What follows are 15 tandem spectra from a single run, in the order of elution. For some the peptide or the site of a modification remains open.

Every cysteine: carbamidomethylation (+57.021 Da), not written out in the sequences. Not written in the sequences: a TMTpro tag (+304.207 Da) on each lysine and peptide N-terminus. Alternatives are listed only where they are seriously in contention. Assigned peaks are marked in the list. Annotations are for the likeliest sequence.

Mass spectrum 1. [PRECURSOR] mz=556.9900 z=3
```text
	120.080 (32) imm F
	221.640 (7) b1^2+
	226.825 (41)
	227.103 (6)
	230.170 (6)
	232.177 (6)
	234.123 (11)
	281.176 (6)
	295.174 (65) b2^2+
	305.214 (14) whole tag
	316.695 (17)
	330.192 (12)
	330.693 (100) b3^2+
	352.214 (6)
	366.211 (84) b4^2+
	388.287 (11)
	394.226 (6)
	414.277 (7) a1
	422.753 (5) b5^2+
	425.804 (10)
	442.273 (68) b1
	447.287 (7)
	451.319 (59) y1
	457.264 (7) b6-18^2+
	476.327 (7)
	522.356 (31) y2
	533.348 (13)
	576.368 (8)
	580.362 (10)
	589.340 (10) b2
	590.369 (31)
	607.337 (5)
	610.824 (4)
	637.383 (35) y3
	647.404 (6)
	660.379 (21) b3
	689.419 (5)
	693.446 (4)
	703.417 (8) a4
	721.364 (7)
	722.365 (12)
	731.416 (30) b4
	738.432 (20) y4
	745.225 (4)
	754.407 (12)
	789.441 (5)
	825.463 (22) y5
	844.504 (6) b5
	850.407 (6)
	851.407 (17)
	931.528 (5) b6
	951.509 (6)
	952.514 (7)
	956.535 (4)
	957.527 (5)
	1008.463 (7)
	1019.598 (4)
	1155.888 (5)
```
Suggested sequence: HFAALSTN[+0.9840]AK [0.99]
PTMs: deamidation on N8
Theoretical neutral mass: 1667.9492 Da
Mass error: -0.6 ppm
Intensity explained: 65%
Observed mass: 1667.948 Da
Residues whose order the peaks leave open: none

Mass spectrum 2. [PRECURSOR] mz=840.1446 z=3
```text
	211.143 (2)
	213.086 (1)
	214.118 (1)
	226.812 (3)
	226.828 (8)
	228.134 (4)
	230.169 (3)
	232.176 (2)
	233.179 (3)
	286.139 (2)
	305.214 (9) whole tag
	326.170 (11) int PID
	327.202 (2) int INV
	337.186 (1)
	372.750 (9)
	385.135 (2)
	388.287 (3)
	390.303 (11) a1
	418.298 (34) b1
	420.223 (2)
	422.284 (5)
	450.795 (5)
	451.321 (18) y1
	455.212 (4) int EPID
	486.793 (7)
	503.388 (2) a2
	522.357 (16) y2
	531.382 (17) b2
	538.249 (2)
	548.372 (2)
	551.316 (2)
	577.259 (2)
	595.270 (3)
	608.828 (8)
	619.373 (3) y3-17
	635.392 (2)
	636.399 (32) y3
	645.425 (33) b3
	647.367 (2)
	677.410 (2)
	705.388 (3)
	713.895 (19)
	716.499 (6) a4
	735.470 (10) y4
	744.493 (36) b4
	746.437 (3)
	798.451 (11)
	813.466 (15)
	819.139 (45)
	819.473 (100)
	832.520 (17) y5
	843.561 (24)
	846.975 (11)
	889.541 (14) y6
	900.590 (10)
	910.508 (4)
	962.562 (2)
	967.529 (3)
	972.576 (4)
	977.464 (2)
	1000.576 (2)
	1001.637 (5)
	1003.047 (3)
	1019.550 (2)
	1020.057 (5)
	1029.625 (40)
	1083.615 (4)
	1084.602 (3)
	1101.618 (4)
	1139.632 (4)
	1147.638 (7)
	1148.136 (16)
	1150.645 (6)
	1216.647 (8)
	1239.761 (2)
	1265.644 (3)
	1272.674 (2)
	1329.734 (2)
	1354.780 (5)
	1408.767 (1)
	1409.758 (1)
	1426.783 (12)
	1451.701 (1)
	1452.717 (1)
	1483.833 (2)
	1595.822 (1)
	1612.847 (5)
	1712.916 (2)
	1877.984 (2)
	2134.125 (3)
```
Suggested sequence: IINVIGEPIDEMGPVNAK selected as M+1 [0.99]
PTMs: only the fixed ones
Theoretical neutral mass: 2516.4169 Da
Intensity explained: 36%
Protein match: ATP synthase subunit beta (atpD, A0A150WQV8)
Location: 93-110
Organism: Bdellovibrio bacteriovorus
Observed mass: 2517.412 Da (M+1 peak)
Residues whose order the peaks leave open: I5-M12

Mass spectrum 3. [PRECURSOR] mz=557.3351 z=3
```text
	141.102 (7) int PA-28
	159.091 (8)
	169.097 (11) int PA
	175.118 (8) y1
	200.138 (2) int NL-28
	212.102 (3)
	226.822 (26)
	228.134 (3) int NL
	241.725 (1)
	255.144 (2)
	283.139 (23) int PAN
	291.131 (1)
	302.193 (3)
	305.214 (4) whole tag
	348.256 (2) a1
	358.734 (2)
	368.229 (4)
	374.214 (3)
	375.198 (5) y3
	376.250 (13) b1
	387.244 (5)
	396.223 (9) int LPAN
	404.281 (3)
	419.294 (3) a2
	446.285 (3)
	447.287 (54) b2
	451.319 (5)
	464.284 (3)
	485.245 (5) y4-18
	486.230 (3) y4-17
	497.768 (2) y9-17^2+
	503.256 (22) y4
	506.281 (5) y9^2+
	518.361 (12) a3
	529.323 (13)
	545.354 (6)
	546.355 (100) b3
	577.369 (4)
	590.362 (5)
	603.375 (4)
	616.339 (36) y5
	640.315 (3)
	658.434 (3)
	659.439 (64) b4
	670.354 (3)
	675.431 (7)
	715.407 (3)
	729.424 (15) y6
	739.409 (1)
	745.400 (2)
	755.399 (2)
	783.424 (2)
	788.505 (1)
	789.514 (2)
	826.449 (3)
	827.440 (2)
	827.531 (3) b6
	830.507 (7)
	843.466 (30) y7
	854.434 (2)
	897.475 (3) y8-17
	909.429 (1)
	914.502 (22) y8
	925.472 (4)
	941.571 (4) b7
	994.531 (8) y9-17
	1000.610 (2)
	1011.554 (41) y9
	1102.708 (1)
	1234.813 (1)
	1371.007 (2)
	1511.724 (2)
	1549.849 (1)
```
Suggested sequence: AAVLPANLIQAQ[+0.9840]R [0.80]; AAVLPANLIQ[+0.9840]AQR [0.20]
Localization is not certain.
Observed mass: 1668.983 Da

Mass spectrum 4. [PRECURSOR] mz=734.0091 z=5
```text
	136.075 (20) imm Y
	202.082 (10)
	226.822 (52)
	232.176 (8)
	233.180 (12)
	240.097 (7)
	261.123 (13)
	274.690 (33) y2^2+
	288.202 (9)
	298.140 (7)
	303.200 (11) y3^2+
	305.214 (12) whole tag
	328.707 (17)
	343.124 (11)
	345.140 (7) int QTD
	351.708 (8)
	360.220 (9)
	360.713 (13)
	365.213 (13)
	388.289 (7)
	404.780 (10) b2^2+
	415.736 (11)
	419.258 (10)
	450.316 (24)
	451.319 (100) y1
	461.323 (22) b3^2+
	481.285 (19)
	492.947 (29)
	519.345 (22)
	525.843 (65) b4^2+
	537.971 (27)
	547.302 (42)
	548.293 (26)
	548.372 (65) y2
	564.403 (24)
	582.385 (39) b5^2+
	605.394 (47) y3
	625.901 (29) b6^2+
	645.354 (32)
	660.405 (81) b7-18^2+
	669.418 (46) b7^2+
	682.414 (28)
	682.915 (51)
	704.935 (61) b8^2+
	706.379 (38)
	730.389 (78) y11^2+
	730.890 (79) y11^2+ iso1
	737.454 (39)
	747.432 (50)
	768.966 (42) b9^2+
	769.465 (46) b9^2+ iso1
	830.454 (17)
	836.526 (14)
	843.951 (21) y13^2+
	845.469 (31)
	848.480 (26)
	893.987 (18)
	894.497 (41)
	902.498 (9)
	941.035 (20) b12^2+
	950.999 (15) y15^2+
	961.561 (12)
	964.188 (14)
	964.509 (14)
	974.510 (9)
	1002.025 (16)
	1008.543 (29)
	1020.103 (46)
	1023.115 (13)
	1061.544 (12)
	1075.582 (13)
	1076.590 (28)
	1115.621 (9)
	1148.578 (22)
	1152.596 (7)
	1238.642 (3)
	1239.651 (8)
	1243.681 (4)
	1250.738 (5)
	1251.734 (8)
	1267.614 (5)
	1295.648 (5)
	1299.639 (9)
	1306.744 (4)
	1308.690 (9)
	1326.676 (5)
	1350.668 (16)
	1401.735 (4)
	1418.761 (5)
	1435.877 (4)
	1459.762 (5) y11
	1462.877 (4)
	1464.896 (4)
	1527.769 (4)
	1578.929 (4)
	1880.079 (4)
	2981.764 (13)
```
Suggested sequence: AKIELSSAQQTDVNLPYITADATGPK with a sodium ion in place of a proton (+21.982 Da) (unlocalised) [0.90]
Observed mass: 3665.009 Da

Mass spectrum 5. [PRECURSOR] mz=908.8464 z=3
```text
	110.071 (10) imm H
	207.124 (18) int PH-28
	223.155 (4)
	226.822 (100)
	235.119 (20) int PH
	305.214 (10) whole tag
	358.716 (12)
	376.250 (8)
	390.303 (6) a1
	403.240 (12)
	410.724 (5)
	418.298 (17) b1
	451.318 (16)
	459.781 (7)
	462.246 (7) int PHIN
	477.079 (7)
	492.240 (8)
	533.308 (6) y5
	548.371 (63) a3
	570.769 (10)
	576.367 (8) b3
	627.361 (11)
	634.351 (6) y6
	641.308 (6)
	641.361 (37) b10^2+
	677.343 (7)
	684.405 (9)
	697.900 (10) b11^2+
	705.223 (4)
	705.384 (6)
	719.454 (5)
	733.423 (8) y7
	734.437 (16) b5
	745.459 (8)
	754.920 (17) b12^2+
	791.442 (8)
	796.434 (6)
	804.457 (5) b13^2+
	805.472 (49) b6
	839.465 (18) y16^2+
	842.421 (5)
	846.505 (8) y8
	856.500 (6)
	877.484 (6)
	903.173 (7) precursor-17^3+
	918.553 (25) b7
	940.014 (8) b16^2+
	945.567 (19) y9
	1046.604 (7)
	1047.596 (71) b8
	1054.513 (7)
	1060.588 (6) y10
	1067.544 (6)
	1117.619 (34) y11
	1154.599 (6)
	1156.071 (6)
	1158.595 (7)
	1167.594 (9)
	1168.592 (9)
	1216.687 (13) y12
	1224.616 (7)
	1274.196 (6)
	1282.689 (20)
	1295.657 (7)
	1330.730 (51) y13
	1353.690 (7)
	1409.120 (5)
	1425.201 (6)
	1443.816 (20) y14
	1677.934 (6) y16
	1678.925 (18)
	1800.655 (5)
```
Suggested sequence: IGTTGAIQ[+0.9840]PHINVGDVLVTTASVR [0.99]
PTMs: deamidation on Q8
Theoretical neutral mass: 2723.5142 Da
Mass error: +1.2 ppm
Intensity explained: 59%
Observed mass: 2723.517 Da
Residues whose order the peaks leave open: G2-T3, T4-G5, P9-H10, T20-R24

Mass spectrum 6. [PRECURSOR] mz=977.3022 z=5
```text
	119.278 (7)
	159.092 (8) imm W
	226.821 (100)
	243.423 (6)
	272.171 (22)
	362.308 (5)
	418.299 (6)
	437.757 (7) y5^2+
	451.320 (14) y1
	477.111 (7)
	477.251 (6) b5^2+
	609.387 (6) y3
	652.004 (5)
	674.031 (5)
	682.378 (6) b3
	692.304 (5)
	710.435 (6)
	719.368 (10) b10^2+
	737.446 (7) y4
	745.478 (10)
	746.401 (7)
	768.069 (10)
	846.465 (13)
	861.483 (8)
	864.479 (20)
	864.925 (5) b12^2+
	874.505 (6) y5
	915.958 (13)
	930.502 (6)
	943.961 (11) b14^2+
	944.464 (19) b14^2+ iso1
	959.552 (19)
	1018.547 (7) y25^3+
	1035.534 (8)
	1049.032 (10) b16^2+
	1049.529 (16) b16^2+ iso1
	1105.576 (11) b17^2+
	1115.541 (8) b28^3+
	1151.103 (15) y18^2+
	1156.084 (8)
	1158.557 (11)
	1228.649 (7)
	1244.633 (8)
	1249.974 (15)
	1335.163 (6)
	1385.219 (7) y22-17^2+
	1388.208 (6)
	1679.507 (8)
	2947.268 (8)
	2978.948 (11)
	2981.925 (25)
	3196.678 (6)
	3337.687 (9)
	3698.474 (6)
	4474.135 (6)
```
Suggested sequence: YVDRN[+0.9840]GNVVDYQTGPIIWGEPGTNGQHAFYQLIHQGTK [0.85]
PTMs: deamidation on N5
Theoretical neutral mass: 4881.4760 Da
Mass error: -0.3 ppm
Intensity explained: 30%
Observed mass: 4881.475 Da
Residues whose order the peaks leave open: Y1-D3, R4-N5, G6-D10, Y11-Q12, P15-I16, W18-E20, P21-A28, F29-I33, G36-T37

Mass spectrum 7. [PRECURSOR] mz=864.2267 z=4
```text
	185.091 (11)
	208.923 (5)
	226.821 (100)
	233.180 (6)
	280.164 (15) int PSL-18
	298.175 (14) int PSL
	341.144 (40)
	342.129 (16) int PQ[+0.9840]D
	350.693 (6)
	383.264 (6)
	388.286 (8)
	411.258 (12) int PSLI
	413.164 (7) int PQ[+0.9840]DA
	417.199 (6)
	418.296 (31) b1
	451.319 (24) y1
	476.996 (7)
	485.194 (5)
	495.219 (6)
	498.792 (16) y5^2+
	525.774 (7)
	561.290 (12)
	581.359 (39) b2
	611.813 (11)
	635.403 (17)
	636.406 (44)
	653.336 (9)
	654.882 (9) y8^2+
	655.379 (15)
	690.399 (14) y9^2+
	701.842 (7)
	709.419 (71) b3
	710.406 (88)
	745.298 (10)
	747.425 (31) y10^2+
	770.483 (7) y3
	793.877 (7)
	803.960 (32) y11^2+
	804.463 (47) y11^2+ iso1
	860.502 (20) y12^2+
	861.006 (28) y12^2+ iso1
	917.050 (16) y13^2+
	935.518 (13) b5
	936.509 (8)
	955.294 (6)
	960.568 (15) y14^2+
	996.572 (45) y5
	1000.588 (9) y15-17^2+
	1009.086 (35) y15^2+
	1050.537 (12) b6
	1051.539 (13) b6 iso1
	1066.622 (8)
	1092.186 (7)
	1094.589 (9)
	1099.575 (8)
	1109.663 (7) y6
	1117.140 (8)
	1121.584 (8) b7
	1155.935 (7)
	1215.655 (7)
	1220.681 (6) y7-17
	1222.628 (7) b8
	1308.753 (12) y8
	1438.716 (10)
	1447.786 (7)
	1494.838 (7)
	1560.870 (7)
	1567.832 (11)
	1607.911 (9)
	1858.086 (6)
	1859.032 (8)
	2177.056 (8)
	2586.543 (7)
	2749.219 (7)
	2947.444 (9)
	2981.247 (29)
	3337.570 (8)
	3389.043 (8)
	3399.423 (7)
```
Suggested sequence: LYQPQ[+0.9840]DATTNPSLILNAAQIPEYRK [0.55]; LYQ[+0.9840]PQDATTNPSLILNAAQIPEYRK [0.40]
Localization is not certain.
Observed mass: 3452.878 Da

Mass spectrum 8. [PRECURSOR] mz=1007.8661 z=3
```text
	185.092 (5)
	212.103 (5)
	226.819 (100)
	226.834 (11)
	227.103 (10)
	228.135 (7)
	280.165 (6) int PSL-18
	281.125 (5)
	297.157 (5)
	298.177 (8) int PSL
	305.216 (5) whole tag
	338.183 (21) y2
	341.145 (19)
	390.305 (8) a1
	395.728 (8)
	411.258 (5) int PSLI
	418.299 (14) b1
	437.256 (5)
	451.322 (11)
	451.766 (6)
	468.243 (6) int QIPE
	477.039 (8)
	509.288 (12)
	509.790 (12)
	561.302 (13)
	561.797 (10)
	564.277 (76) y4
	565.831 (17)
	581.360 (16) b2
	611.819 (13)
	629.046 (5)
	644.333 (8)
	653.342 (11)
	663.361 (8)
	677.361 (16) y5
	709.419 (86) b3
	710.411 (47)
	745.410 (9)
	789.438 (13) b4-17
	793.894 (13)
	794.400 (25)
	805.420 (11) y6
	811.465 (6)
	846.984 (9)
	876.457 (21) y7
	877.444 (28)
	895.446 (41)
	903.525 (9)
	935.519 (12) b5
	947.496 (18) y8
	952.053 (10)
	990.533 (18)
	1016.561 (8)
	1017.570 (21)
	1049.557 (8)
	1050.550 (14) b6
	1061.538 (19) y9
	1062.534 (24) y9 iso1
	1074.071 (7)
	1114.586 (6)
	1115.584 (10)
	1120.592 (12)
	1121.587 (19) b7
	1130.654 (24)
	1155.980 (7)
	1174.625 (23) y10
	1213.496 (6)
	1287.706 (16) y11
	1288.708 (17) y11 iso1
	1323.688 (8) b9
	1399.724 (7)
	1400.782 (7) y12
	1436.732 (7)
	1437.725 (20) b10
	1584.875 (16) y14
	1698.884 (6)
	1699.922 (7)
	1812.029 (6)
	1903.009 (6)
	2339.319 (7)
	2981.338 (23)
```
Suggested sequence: LYQPQ[+0.9840]DATTNPSLILNAAQIPEYR [0.75]; LYQ[+0.9840]PQDATTNPSLILNAAQIPEYR [0.25]
Localization is not certain.
Observed mass: 3020.576 Da

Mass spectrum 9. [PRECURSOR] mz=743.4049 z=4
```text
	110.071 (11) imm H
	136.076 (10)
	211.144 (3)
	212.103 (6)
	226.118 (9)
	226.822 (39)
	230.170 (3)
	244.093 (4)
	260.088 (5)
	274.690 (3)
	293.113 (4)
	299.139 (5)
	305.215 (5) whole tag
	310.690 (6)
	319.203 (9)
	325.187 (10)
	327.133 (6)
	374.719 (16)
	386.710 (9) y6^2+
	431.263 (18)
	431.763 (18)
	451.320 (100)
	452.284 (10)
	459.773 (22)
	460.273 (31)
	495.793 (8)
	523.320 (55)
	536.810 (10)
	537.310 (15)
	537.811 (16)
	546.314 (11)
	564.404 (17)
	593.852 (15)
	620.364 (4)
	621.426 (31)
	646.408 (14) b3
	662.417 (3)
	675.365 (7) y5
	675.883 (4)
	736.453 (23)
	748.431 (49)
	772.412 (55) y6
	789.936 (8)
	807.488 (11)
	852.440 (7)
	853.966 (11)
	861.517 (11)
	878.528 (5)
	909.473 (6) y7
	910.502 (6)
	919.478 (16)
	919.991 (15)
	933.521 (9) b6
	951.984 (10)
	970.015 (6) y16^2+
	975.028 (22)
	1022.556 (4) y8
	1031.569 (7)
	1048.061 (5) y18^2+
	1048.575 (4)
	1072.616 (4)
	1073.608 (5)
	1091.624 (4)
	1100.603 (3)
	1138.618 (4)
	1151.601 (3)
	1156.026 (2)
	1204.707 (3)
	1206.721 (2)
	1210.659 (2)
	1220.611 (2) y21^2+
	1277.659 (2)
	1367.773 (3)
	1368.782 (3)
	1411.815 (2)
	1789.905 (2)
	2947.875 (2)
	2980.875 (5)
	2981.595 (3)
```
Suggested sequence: LIDETGVTPVINQIELHPLMQQR and a sodium ion in place of a proton (+21.982 Da), position not fixed by the fragments [0.40]
Observed mass: 2969.590 Da

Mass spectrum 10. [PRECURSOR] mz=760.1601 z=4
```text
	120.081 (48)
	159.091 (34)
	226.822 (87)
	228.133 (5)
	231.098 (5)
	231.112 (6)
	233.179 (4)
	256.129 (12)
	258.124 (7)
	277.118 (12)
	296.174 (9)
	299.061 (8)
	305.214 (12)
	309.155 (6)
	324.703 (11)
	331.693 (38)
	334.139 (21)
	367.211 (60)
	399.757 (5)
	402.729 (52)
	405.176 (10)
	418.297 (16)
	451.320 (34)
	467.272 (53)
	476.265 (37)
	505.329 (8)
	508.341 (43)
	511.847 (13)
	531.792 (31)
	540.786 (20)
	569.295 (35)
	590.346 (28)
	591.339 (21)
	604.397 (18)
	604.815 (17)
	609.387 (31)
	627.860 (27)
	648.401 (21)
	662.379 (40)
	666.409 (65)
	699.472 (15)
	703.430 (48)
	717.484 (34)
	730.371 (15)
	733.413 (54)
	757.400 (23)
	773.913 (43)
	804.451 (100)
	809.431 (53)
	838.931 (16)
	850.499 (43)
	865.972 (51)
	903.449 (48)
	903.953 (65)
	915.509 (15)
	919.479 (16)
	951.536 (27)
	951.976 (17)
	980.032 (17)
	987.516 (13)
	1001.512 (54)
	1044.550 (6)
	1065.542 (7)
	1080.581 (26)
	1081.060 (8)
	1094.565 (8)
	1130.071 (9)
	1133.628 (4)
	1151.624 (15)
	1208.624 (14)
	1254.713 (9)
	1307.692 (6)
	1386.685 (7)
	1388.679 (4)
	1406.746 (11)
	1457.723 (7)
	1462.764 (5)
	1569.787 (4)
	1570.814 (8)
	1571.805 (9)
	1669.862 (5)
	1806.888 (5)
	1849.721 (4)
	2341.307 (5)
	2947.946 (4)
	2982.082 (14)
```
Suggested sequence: not identified
Observed mass: 3036.611 Da

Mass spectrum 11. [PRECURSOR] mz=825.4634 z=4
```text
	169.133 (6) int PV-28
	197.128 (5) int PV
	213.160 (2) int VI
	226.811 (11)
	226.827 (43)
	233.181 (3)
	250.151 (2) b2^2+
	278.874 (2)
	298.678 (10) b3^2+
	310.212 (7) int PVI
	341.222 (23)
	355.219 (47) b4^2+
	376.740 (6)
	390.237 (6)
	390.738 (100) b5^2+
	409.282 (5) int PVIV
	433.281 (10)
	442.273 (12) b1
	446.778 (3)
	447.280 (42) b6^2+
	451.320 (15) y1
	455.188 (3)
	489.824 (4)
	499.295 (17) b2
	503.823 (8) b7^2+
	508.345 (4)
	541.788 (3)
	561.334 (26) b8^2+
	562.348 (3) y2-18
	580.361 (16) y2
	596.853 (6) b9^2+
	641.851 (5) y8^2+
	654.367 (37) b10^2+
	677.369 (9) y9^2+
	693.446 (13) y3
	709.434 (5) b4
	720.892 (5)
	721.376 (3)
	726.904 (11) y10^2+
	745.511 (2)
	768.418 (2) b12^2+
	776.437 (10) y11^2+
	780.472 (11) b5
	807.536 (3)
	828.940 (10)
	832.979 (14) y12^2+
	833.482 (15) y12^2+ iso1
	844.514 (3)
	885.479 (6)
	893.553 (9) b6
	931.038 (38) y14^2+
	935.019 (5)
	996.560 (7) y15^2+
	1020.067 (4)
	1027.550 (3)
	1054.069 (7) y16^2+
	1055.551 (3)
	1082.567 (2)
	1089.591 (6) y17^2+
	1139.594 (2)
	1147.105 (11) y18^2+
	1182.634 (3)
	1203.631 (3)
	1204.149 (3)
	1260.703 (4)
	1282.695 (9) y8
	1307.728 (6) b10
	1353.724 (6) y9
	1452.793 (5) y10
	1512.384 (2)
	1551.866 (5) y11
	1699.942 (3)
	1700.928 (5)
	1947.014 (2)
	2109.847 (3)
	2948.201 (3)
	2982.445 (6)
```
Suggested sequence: HGPLALIDADMPVIVVAPNNELLEK with a sodium ion in place of a proton (+21.982 Da); the site is not settled [0.90]
Observed mass: 3297.824 Da

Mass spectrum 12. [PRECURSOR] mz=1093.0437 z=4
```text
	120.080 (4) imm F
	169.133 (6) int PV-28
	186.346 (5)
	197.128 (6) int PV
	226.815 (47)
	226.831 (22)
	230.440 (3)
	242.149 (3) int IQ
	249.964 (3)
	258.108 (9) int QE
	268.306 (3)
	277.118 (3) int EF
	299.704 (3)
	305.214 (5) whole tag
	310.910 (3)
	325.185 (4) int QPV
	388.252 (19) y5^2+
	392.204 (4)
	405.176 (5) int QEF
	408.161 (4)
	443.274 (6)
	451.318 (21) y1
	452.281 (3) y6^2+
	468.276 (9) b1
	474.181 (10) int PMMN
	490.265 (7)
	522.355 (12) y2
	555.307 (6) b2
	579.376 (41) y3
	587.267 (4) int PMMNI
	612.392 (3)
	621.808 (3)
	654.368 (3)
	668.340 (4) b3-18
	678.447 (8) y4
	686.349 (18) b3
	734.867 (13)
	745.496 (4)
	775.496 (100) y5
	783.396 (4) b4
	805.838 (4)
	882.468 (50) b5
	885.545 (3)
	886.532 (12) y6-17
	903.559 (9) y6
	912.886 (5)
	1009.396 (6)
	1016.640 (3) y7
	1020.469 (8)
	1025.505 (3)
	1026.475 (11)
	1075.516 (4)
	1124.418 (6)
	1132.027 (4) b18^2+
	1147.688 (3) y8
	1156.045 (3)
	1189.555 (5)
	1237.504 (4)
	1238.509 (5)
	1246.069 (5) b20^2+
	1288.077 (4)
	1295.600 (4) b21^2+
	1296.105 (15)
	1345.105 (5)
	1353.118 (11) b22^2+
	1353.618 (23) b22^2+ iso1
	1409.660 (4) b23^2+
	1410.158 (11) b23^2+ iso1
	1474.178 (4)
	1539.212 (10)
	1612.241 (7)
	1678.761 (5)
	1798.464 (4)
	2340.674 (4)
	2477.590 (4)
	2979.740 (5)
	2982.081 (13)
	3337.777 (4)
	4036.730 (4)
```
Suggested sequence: YSMPVPMMNIIN[+0.9840]GGEHADNNVDIQEFMIQPVGAK [0.85]
PTMs: deamidation on N12
Theoretical neutral mass: 4368.1548 Da
Mass error: -2.1 ppm
Intensity explained: 60%
Observed mass: 4368.146 Da
Residues whose order the peaks leave open: P6-D18, Q24-F26

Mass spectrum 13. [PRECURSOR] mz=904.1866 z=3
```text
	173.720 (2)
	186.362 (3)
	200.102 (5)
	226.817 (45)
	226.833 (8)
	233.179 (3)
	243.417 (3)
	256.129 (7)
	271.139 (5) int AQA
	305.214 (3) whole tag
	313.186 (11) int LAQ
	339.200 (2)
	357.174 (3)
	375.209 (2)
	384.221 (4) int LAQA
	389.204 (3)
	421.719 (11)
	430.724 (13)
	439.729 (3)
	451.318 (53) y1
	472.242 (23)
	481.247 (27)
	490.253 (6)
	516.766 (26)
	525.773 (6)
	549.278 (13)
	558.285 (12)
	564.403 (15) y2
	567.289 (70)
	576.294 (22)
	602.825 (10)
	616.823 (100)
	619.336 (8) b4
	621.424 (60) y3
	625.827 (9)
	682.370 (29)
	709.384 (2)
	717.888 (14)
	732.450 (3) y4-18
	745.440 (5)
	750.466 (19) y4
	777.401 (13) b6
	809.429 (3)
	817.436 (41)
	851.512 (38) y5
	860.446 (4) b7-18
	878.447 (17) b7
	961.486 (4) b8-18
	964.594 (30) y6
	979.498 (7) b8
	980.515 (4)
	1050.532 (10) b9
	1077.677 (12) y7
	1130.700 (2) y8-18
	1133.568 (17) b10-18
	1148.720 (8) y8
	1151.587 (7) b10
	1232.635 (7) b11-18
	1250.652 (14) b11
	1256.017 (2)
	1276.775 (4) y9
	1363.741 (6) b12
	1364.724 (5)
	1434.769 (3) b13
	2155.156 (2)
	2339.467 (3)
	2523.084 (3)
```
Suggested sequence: AAGDGTTTATVLAQAIITEGLK [0.99]
PTMs: only the fixed ones
Theoretical neutral mass: 2709.5410 Da
Mass error: -1.1 ppm
Intensity explained: 41%
Observed mass: 2709.538 Da
Termini: one end was not made by the enzyme
Residues whose order the peaks leave open: A1-D4, G5-T6

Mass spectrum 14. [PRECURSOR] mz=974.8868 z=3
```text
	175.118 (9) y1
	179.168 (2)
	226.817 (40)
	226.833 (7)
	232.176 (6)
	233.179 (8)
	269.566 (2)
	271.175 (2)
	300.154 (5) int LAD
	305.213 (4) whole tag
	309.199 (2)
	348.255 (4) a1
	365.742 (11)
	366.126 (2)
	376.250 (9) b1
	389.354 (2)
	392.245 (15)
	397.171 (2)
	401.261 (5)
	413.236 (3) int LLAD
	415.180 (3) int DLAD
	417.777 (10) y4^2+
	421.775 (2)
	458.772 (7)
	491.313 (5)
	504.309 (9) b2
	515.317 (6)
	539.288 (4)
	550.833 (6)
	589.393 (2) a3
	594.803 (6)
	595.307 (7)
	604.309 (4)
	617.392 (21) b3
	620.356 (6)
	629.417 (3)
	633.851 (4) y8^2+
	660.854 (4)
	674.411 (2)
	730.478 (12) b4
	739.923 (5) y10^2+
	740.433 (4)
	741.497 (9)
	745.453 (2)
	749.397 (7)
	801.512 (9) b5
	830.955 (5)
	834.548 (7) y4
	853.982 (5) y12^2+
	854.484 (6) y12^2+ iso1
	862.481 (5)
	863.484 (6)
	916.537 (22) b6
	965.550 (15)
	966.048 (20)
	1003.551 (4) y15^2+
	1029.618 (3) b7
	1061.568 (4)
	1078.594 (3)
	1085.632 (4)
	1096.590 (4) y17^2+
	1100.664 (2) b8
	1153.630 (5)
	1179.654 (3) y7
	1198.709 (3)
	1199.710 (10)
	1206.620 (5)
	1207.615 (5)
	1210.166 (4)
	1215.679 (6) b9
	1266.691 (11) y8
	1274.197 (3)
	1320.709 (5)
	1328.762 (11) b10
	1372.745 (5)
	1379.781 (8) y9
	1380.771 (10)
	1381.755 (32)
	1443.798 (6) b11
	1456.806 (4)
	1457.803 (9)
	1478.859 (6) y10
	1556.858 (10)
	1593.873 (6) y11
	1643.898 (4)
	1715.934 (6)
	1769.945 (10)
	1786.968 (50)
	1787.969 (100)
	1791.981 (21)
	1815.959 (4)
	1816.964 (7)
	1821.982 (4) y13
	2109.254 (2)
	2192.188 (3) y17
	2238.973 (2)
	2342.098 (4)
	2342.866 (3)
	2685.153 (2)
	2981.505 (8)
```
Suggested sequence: AQLLADLADLDVLSTEDLKNR selected as M+1 [0.99]
PTMs: only the fixed ones
Theoretical neutral mass: 2920.6366 Da
Intensity explained: 28%
Observed mass: 2921.639 Da (M+1 peak)
Residues whose order the peaks leave open: T15-D17, L18-N20

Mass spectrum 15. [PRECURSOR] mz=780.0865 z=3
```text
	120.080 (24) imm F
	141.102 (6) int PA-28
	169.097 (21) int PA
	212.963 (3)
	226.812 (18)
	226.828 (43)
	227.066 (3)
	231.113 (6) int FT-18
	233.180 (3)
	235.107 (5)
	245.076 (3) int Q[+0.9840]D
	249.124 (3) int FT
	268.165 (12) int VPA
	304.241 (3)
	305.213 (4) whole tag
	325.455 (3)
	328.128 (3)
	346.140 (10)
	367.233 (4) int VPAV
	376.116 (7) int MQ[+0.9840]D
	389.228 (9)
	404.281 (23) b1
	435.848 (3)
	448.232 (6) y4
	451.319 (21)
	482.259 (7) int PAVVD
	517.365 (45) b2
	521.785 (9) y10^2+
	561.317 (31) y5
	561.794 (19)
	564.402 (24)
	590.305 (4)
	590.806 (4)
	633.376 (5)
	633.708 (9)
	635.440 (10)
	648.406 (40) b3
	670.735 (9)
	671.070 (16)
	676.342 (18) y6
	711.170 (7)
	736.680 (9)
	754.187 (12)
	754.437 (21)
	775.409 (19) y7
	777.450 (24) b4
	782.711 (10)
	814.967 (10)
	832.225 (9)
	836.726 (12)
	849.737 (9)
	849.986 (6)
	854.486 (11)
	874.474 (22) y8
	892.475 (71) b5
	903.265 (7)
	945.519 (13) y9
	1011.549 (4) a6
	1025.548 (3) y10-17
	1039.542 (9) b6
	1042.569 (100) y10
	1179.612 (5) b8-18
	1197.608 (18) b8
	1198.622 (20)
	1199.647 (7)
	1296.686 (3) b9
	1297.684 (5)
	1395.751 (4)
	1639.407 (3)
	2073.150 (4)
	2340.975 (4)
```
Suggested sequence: VLMQ[+0.9840]DFTGVPAVVDLAAMR [0.99]
PTMs: deamidation on Q4
Theoretical neutral mass: 2337.2397 Da
Mass error: -0.9 ppm
Intensity explained: 59%
Protein match: Aconitate hydratase (acnA, Q6MIH9)
Location: 85-103
Organism: Bdellovibrio bacteriovorus
Observed mass: 2337.238 Da
Residues whose order the peaks leave open: T7-G8, A16-R19

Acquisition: The proteins had been digested by trypsin. Recorded on Orbitrap Fusion Lumos.